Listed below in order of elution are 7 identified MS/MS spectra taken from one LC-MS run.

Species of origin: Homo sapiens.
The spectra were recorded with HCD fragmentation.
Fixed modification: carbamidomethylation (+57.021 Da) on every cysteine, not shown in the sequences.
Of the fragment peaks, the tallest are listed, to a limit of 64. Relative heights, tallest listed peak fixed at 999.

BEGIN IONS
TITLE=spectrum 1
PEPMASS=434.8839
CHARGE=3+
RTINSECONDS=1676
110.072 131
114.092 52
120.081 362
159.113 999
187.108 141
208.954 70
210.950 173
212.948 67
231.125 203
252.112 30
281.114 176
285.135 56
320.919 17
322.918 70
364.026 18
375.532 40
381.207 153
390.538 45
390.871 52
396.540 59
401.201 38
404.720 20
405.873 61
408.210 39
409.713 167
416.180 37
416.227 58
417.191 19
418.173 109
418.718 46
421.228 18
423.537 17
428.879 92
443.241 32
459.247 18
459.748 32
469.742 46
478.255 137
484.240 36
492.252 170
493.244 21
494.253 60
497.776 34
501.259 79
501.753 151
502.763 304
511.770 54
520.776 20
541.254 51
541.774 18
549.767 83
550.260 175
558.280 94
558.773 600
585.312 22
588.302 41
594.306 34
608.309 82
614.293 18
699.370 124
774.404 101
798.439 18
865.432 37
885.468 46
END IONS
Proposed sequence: SVNHRYKHFD
Match confidence: very strong, 99%
Matched peaks:
159.113: a2
558.773: y8++
120.081: imm F
502.763: b8-H2O++
281.114: y2
550.260: y8-NH3++
501.753: y7++
187.108: b2
110.072: imm H
418.173: y3
428.879: precursor-H2O+++
549.767: y8-H2O++
608.309: y9++
405.873: y9+++
285.135: int. HF
511.770: b8++
885.468: b7
408.210: int. NHR
865.432: y6
594.306: b5
443.241: b7++
252.112: int. NH
585.312: b9++
493.244: y7-NH3++

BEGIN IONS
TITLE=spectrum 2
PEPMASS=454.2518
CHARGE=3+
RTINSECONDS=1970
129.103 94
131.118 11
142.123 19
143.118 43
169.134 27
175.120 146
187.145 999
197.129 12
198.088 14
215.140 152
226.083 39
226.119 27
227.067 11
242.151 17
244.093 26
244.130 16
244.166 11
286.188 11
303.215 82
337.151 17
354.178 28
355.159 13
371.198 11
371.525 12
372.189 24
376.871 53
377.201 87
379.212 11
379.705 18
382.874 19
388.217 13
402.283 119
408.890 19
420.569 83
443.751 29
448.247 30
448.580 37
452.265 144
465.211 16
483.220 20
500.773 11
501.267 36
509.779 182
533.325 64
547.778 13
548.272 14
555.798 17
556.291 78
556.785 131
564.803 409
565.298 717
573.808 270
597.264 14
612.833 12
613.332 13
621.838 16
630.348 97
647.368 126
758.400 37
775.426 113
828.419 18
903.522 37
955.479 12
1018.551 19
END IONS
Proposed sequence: TLQDKQNMVKR
Match confidence: very strong, 99%
Matched peaks:
187.145: a2
565.298: y9-NH3++
564.803: y9-H2O++
573.808: y9++
509.779: y8++
215.140: b2
175.120: y1
452.265: y7++
647.368: y5
402.283: y3
775.426: y6
630.348: y10++
420.569: y10+++
303.215: y2
533.325: y4
903.522: y7
758.400: y6-NH3
448.580: precursor-NH3+++
501.267: y8-NH3++
448.247: precursor-H2O+++
443.751: y7-NH3++
244.093: int. QD
372.189: int. QDK
1018.551: y8
382.874: y9+++
379.705: y6-NH3++
828.419: b7
242.151: int. LQ
244.130: int. DK
621.838: y10-NH3++
388.217: y6++
197.129: b2-H2O
500.773: y8-H2O++
286.188: y2-NH3

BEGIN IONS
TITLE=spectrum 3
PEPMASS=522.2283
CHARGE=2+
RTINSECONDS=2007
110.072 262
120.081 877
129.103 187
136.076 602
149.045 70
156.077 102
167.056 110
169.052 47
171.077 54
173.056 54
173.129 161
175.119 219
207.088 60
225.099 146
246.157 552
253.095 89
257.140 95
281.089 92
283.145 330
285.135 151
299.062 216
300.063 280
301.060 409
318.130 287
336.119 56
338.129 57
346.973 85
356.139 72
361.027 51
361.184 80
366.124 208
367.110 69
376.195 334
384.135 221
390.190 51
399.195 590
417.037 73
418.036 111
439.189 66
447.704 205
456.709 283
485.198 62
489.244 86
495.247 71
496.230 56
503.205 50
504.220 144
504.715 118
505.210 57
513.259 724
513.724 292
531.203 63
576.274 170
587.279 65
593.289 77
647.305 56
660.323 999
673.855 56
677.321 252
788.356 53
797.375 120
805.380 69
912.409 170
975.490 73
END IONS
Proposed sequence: MN(+0.98)HFHSNR
Match confidence: very strong, 99%
Matched peaks:
660.323: y5
120.081: imm F
513.259: y4
399.195: y6++
376.195: y3
456.709: y7++
110.072: imm H
384.135: b3
175.119: y1
366.124: b3-H2O
447.704: y7-H2O++
912.409: y7
285.135: int. HF
225.099: int. HS
797.375: y6
257.140: int. HF-CO
253.095: int. N(+0.98)H
356.139: a3
495.247: y4-H2O
367.110: b3-NH3
531.203: b4
207.088: int. HS-H2O
496.230: y4-NH3
390.190: y6-H2O++
503.205: a4

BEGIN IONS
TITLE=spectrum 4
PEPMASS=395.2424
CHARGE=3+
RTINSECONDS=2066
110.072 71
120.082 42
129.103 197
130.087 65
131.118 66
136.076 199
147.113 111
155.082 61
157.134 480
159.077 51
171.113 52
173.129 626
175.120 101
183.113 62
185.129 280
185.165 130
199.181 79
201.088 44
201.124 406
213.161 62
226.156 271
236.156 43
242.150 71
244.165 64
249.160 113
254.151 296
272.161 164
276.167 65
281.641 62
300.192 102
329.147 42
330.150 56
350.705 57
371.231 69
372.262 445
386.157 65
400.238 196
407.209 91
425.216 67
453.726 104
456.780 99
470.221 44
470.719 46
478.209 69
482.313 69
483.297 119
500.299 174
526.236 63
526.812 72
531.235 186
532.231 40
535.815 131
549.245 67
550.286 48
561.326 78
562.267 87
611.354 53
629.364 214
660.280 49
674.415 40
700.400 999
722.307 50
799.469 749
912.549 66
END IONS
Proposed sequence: IASLVAEQPKK
Match confidence: very strong, 99%
Matched peaks:
700.400: y6
799.469: y7
173.129: int. SL-CO
157.134: a2
372.262: y3
201.124: int. SL
254.151: b3-H2O
185.129: b2
226.156: int. PK
629.364: y5
129.103: y1-H2O
400.238: y7++
500.299: y9++
272.161: b3
535.815: y10++
185.165: int. LV-CO
483.297: y4-NH3
147.113: y1
300.192: int. SLV
456.780: y8++
526.812: y10-H2O++
242.150: y4-NH3++
371.231: int. ASLV
482.313: y4-H2O
912.549: y8
130.087: y1-NH3
244.165: a3
183.113: int. SL-H2O
213.161: int. LV
350.705: y6++
611.354: y5-H2O
171.113: int. VA
159.077: int. AS
201.088: int. AE
329.147: int. AEQ

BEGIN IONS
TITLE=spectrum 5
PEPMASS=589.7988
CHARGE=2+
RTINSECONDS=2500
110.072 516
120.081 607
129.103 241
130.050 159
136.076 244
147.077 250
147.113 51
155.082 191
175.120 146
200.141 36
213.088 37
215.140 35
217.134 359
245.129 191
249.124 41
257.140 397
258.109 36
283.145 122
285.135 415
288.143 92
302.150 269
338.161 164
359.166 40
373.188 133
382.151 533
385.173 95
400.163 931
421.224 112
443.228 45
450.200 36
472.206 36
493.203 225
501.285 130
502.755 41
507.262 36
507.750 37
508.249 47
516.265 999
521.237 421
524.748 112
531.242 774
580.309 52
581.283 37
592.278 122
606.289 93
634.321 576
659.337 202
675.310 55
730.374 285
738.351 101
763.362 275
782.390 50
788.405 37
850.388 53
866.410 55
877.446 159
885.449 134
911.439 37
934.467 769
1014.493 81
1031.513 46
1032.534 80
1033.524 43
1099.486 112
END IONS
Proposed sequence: FPGFAKPGTEQ
Match confidence: very strong, 99%
Matched peaks:
516.265: y10++
531.242: y5
934.467: y9
120.081: imm F
217.134: a2
730.374: y7
302.150: b3
147.077: y1
659.337: y6
245.129: b2
155.082: int. PG
130.050: y1-NH3
877.446: y8
373.188: int. PGFA
501.285: int. PGFAK
385.173: int. PGTE
508.249: b10-NH3++
1031.513: y10
581.283: precursor-NH3++
507.262: y10-H2O++
200.141: int. AK
258.109: y2-H2O

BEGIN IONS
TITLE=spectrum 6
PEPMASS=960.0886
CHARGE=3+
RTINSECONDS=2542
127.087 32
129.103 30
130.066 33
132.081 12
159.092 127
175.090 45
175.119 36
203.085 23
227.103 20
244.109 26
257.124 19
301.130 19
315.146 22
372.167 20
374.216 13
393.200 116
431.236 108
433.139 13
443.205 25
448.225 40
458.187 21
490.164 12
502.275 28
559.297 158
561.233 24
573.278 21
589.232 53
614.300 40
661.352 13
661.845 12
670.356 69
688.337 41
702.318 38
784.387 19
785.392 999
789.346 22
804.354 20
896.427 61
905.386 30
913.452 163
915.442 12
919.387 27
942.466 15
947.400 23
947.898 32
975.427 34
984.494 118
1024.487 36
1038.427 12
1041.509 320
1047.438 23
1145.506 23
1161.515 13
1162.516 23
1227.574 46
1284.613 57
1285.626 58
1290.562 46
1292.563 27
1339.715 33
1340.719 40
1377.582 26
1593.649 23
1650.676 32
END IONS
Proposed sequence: SAWSASKSGNWESSEGWGAQPEGAGAQR
Match confidence: strong, 90%
Matched peaks:
785.392: y8
1041.509: y11
913.452: y9
559.297: y6
159.092: imm W
984.494: y10
393.200: y8++
431.236: y4
896.427: y9-NH3
1285.626: y13 M+1
1284.613: y13
1227.574: y12
688.337: y7
448.225: y9-H2O++
614.300: y12++
1024.487: y11-NH3
175.119: y1
947.898: b18++
502.275: y5
919.387: b17++
244.109: int. GW
443.205: int. WGAQ
1162.516: b11
1145.506: b11-NH3
315.146: int. WGA
372.167: int. GWGA
227.103: int. PE
257.124: int. GAQ
301.130: int. NW
374.216: y3

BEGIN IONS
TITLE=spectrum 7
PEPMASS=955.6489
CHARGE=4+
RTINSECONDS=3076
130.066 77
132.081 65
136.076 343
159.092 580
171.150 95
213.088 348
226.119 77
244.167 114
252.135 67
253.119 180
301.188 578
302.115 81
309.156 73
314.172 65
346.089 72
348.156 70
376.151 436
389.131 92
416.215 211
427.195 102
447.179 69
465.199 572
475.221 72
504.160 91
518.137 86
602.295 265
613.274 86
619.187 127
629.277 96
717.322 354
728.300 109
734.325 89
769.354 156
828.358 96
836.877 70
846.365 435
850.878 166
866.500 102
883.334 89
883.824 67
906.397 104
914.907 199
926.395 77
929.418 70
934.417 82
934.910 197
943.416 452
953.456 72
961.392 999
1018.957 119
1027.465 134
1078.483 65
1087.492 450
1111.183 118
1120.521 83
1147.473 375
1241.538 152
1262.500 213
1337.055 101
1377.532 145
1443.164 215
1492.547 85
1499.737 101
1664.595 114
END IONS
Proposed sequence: TPNNWDTAFGHPQAYQGPATGDDDDWDEDWDGPK at M+1
Match confidence: strong, 90%
Matched peaks:
961.392: y8
159.092: imm W
301.188: y3
943.416: b17++
846.365: y7
1147.473: y9
717.322: y6
136.076: imm Y
602.295: y5
1262.500: y10
416.215: y4
914.907: b16++
934.910: b17-NH3++
850.878: b15++
769.354: b14++
1241.538: b11
1377.532: y11
1027.465: b19++
1018.957: b19-NH3++
1664.595: y14
244.167: y2
728.300: b6
906.397: b16-NH3++
427.195: b4
828.358: y7-H2O
389.131: int. TGDD
883.334: y15++
613.274: b5
1492.547: y12
934.417: b17-H2O++
302.115: int. WD
226.119: int. PQ
346.089: int. DDD